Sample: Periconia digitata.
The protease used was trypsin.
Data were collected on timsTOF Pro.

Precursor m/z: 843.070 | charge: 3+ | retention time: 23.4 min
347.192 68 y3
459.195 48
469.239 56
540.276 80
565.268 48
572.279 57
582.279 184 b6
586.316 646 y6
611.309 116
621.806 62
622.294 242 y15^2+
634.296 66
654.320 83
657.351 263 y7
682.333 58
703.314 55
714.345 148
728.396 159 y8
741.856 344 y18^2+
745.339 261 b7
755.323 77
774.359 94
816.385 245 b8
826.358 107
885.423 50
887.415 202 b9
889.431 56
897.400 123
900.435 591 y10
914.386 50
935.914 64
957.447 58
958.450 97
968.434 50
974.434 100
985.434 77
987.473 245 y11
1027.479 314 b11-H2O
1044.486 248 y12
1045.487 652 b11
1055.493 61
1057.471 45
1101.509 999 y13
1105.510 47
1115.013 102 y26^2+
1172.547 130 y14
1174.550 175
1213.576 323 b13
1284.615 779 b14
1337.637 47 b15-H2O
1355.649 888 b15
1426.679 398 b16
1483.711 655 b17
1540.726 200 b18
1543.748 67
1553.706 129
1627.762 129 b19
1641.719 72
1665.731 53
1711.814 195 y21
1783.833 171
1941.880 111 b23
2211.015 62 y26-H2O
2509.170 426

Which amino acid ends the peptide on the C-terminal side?
The residue is lysine (K).

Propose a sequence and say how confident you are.
IANPDAYAASAPAAAAGGSGDAAPAAAEK, probability 99%